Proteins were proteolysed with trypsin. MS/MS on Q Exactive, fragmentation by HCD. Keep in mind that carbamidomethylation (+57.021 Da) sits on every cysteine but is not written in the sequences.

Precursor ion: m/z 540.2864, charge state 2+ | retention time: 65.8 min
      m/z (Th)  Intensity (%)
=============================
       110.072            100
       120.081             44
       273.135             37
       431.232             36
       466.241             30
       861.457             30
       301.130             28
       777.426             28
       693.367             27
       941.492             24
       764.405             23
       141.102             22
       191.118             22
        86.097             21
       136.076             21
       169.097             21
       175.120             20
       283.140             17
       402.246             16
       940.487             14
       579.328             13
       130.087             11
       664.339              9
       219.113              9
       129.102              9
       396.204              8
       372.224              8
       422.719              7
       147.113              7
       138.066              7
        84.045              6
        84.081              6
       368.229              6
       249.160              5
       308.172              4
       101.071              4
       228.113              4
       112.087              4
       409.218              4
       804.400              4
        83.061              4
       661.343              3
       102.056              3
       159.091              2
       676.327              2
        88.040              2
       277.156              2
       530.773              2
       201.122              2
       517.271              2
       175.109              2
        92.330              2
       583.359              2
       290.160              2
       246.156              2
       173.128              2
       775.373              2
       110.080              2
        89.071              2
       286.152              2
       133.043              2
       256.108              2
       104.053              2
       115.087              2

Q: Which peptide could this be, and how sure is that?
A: FAPANIGYAR
Certainty: confident, 99%

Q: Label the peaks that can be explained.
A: 120.08 = imm(F), 431.23 = y8++, 466.24 = y4, 861.46 = y8, 693.37 = y6, 764.41 = y7, 141.10 = int(AP-CO), 191.12 = a2, 86.10 = imm(L/I), 136.08 = imm(Y), 169.10 = int(AP), 175.12 = y1, 283.14 = int(PAN), 579.33 = y5, 219.11 = b2, 422.72 = y8-NH3++, 112.09 = imm(R-NH3), 409.22 = y3, 246.16 = y2
Likely co-fragmented peptide: HYLFDVQR [z=2] - 301.13 = b2, 402.25 = y3, 517.27 = y4, 664.34 = y5, 775.37 = b6, 777.43 = y6, 940.49 = y7